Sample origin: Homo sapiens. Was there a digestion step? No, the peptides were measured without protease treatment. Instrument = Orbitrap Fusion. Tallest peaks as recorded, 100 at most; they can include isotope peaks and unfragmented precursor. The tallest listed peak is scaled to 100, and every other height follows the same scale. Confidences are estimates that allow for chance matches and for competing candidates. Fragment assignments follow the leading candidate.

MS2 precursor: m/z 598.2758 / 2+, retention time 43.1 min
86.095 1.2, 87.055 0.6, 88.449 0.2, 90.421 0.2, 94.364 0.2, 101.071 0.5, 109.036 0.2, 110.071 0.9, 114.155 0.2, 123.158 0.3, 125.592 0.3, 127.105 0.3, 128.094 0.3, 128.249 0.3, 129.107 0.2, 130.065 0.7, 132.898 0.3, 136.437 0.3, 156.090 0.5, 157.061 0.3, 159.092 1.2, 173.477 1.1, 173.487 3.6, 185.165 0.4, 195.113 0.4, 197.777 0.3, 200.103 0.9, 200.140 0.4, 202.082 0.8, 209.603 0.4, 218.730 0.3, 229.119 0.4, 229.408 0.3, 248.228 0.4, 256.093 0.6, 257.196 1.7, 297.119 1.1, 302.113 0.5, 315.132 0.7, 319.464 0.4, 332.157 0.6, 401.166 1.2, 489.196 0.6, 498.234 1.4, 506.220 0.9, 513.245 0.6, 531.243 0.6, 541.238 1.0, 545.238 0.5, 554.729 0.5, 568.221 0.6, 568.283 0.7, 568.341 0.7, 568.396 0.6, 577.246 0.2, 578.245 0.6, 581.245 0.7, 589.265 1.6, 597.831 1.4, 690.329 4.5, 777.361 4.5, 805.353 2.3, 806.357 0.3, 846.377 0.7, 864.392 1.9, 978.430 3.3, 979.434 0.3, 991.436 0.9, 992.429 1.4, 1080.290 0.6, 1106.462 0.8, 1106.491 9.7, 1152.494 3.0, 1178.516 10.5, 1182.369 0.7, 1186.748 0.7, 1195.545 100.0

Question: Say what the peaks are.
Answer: 332.157: y3 | 506.220: y5 | 577.246: b4 | 690.329: b5 | 777.361: b6 | 864.392: b7 | 978.430: b8 | 1106.491: b9 | 200.103: y2-H2O | 315.132: y3-NH3 | 489.196: y5-NH3 | 513.245: b4-CH4SO | 846.377: b7-H2O | 545.238: b9-NH3++ | 589.265: precursor-H2O++ | 1195.545: precursor | 86.095: imm(L/I) | 87.055: imm(N) | 101.071: imm(Q) | 159.092: imm(W) | 979.434: b8 13C

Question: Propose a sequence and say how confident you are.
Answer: KM(+15.99)WDLSSNQA - 99%